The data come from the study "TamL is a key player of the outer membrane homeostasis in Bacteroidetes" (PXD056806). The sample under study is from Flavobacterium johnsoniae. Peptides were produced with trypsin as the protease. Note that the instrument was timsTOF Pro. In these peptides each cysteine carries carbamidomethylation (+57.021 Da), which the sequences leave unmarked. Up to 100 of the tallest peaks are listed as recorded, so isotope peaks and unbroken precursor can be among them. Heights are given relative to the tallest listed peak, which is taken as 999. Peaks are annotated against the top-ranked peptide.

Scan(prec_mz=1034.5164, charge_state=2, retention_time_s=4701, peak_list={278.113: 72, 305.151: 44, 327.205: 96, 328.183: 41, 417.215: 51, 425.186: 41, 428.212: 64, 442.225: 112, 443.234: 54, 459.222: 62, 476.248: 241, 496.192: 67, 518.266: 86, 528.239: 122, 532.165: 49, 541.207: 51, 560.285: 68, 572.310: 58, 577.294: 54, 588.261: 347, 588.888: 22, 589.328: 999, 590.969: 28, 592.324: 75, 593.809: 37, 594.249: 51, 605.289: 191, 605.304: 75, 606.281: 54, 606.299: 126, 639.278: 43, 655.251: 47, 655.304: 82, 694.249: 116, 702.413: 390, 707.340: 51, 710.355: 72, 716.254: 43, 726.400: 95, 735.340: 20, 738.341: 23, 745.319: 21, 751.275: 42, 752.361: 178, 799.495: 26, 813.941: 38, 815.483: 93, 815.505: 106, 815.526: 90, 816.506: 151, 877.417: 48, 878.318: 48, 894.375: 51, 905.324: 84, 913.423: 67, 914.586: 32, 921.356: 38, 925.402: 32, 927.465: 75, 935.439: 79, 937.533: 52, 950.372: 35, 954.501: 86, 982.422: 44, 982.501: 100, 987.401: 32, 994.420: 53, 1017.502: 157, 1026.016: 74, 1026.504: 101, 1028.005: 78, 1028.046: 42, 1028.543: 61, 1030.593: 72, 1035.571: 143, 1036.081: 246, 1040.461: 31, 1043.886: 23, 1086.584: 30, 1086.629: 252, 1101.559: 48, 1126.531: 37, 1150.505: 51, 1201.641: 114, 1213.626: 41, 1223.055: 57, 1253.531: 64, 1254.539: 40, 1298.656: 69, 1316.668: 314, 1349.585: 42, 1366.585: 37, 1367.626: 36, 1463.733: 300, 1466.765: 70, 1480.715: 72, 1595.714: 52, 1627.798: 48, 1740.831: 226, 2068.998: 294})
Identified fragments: 476.248 is y4; 589.328 is y5; 702.413 is y6; 815.505 is y7; 1086.629 is y10; 1201.641 is y11; 1316.668 is y12; 1463.733 is y13; 1740.831 is y15; 927.465 is y16++; 328.183 is b3; 442.225 is b4; 605.289 is b5; 752.361 is b6; 982.422 is b8; 1253.531 is b11; 459.222 is y4-NH3; 572.310 is y5-NH3; 592.324 is y11-H2O++; 1298.656 is y12-H2O; 588.261 is b5-NH3; 735.340 is b6-NH3; 1349.585 is b12-NH3; 577.294 is a5; 1026.016 is precursor-NH3++; 278.113 is NY internal; 1254.539 is b11 M+1
Interpretation: DVINYFDDGDVLILNNTK (confidence 99%)
Modified residues: none
Elemental formula: C92H142N22O32
Precursor error: +1.1 ppm
Matched intensity: 48%
Measured neutral mass: 2067.018 Da